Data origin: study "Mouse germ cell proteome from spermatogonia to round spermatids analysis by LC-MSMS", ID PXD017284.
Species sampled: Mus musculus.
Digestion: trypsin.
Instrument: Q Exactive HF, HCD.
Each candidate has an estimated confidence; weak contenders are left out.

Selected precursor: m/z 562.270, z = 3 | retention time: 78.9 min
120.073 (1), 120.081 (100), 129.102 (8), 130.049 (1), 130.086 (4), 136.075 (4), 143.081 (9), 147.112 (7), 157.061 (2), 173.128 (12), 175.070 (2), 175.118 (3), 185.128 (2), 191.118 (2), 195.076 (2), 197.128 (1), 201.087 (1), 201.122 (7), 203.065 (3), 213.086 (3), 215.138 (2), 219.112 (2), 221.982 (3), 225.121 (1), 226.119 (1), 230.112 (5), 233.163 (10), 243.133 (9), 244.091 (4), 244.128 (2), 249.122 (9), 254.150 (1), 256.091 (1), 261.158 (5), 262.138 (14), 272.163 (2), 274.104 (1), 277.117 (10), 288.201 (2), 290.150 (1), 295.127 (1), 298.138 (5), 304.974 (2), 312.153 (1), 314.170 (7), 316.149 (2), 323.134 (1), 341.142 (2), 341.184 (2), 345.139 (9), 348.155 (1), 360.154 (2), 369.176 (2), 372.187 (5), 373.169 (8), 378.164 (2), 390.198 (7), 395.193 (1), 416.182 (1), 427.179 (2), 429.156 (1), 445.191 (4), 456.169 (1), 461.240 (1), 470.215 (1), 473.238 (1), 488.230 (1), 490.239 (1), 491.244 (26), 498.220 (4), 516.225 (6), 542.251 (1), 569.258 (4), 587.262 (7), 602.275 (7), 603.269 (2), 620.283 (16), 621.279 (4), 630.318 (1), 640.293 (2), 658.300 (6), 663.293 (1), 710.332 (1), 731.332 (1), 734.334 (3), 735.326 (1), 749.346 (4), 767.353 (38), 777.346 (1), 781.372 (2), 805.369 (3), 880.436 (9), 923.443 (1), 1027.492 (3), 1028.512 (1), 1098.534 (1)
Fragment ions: 147.112 is y1, 262.138 is y2, 390.198 is y3, 491.244 is y4, 620.283 is y5, 767.353 is y6, 880.436 is y7, 1027.492 is y8, 1098.534 is y9, 143.081 is b2, 345.139 is b4, 587.262 is b6, 658.300 is b7, 805.369 is b8, 129.102 is y1-H2O, 130.086 is y1-NH3, 244.128 is y2-H2O, 372.187 is y3-H2O, 373.169 is y3-NH3, 473.238 is y4-H2O, 602.275 is y5-H2O, 749.346 is y6-H2O, 569.258 is b6-H2O, 640.293 is b7-H2O, 230.112 is a3, 173.128 is int SL-CO, 175.070 is int N(deam)S-CO, 191.118 is int AF-CO, 201.087 is int EA, 201.122 is int SL, 203.065 is int N(deam)S, 215.138 is int LE-CO, 219.112 is int AF, 225.121 is int LE-H2O, 233.163 is int FI-CO, 243.133 is int LE, 244.091 is int QD, 249.122 is int FE-CO, 256.091 is int AN(deam)S-H2O, 261.158 is int FI, 274.104 is int AN(deam)S, 277.117 is int FE, 298.138 is int N(deam)SL-H2O, 314.170 is int LEA, 316.149 is int N(deam)SL, 348.155 is int EAF, 360.154 is int FET-H2O, 378.164 is int FET, 445.191 is int N(deam)SLE, 461.240 is int LEAF, 120.081 is immonium F
ID: AAN(deam)SLEAFIFETQDK - strong
Mods: deamidation on N3
Elemental formula: C75H113N17O27
Monoisotopic mass: 1683.7992 Da
Share of listed intensity explained: 84%
Cleavages seen: 11 of 14
Protein match: Hypoxia up-regulated protein 1 (Hyou1, Q9JKR6)
Protein positions: 739-753
Protein's organism: Mus musculus
Measured neutral mass: 1683.788 Da